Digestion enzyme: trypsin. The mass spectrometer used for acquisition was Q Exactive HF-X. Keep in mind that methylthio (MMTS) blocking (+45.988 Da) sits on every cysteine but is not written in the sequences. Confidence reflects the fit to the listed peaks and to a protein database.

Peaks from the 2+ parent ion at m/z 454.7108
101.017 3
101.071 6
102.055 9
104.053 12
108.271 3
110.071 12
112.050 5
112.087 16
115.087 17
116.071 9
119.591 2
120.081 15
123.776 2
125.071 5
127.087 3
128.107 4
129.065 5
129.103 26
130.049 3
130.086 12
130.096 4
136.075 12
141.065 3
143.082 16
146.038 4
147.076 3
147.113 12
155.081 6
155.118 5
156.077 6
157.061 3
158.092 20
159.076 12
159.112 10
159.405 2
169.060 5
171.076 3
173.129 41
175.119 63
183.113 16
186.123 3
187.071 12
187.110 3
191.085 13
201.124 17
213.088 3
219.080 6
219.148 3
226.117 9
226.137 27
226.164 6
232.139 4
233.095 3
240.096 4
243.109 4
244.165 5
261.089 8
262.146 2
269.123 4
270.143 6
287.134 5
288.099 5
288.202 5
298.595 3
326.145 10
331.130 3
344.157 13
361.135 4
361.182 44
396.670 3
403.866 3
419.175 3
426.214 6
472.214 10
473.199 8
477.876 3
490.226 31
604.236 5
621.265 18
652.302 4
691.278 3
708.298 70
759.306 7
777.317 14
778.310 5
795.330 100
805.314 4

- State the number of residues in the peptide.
  Its length is 8 residues.

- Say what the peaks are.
  y7 (795.33) | y6 (708.30) | y1 (175.12) | y3 (361.18) | a2 (173.13) | y4 (490.23) | y1-NH3 (158.09) | y5 (621.27) | b2 (201.12) | b2-H2O (183.11) | immonium R-NH3 (112.09) | y7-H2O (777.32) | int(SM-CO) (191.09) | y3-NH3 (344.16) | int(EG-CO) (159.08) | immonium M (104.05) | int(EG) (187.07) | y4-H2O (472.21) | immonium E (102.06) | int(ME) (261.09) | y4-NH3 (473.20) | b3-H2O (270.14) | int(SM) (219.08) | int(EG-H2O) (169.06) | y7-NH3 (778.31) | y5-NH3 (604.24) | y2-NH3 (287.13) | int(ME-CO) (233.10) | y6-NH3 (691.28)

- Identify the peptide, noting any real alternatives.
  ISSMEGER (prob. 99%)

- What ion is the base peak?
  Ion y7 is the peak at m/z 795.330: the last 7 residues (SSMEGER), charge 1+.